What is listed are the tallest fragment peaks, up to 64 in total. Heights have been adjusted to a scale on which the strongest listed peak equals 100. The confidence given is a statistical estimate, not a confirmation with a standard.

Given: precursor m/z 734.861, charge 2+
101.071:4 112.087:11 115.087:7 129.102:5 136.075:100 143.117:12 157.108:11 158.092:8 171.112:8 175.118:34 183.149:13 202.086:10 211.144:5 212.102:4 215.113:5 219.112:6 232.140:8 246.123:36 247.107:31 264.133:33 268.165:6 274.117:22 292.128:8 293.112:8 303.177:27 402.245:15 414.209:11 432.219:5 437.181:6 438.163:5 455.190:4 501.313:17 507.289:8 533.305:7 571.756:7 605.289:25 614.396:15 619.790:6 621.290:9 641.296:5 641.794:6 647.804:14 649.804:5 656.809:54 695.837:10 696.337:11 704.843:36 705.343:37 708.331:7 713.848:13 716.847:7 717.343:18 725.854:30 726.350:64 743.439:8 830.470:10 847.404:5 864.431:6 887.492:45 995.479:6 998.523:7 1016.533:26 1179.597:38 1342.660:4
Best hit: VAPLSDEFREGAR with a sodium ion in place of a proton (+21.982 Da); the site is not settled [probable]
Protein: Apolipoprotein A-I (APOA1, A0A3Q2KK07) | Position in protein: 120-132
Fragment ions:
mz,ion
175.118,y1
303.177,y3
432.219,y4
864.431,y7
649.804,y11(2+)
171.112,b2
268.165,b3
605.289,b6
647.804,b12(2+)
157.108,y1-18
158.092,y1-17
414.209,y4-18
847.404,y7-17
641.296,y11-17(2+)
143.117,a2
725.854,parent-18(2+)
726.350,parent-17(2+)
112.087,imm. R-17
641.794,y11-17(2+) isotope

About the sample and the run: The biological source of the sample is Equus caballus. Experimental condition: material: synovial fluid; extract: ProteoMiner depleted. The enzyme used for digestion was trypsin. The measurements were made on Q Exactive.